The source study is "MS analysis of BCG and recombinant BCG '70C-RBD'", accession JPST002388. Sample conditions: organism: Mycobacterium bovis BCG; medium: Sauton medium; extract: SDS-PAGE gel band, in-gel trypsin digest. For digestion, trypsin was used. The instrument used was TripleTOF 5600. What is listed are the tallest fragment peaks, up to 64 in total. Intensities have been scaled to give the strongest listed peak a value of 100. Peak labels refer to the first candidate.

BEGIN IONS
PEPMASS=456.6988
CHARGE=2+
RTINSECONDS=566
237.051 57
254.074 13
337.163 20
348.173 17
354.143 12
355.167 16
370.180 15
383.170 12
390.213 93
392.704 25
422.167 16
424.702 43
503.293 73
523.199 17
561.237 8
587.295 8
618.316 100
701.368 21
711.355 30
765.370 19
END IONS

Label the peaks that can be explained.
390.213,y3
424.702,p-64^2
503.293,y4
523.199,b4
618.316,y5
701.368,y6-64
765.370,y6

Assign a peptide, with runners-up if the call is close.
- M(ox)M(ox)DLSQR (very strong)

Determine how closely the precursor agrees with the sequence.
Calc. m/z 456.6993, error -1.1 ppm.

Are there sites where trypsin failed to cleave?
Count: 0.

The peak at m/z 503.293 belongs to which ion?
m/z 503.293 = y4; the last 4 residues (LSQR), charge 1+.